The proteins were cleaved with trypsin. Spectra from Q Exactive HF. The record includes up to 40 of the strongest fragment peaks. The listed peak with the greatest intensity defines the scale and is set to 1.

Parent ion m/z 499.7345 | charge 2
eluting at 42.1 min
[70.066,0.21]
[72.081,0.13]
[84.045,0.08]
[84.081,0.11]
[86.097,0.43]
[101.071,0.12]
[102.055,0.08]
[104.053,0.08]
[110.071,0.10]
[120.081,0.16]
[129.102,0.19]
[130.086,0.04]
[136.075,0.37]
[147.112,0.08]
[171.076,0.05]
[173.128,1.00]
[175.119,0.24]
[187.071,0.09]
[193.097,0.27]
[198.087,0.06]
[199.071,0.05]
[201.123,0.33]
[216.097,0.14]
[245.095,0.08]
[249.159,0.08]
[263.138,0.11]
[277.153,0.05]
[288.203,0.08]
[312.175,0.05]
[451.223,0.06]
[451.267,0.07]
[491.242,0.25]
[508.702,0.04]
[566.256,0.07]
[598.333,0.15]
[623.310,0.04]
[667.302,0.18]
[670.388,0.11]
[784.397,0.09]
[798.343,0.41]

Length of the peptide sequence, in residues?
8 residues in total.

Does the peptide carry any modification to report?
The answer is no.

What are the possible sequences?
TVMTDFER
Confidence: very strong, 99%
Runners-up: -

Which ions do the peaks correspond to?
y1 175.119
y4 566.256
y5 667.302
y6 798.343
b2 201.123
a2 173.128
Imm-V 72.081
Imm-E-H2O 84.045
Imm-E 102.055
Imm-M 104.053
Imm-F 120.081

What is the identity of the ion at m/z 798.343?
m/z 798.343, ion y6, the last 6 residues (MTDFER), charge 1+.

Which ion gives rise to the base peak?
At m/z 173.128: a2, corresponding to the first 2 residues (TV), charge 1+, minus CO.

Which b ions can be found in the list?
b2.

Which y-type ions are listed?
y1, y4, y5 and y6.